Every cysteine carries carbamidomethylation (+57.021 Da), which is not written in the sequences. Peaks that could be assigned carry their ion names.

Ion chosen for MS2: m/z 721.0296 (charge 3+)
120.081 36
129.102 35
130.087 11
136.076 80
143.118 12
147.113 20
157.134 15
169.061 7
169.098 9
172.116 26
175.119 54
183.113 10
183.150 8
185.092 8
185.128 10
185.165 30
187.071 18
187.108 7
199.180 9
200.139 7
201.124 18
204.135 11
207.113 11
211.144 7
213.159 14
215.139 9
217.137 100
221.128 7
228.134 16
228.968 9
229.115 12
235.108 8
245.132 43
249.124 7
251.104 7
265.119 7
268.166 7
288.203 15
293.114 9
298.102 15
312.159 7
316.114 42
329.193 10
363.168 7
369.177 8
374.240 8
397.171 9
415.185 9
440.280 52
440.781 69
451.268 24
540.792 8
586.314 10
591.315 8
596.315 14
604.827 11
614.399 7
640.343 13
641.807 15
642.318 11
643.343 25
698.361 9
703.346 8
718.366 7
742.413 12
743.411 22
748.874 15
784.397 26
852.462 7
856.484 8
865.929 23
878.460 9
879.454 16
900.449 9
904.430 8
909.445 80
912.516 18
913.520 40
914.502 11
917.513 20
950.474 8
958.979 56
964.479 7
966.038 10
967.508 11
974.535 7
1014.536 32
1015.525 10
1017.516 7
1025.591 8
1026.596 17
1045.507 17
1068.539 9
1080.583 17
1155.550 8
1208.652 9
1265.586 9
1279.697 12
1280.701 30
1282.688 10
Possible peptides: no confident match
Observed mass: 2160.067 Da

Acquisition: The sample: organism: Metallosphaera javensis; material: whole cells; treatment: none (host monoculture). For digestion, trypsin was used. The instrument was Orbitrap Exploris 480, and the fragmentation method was HCD.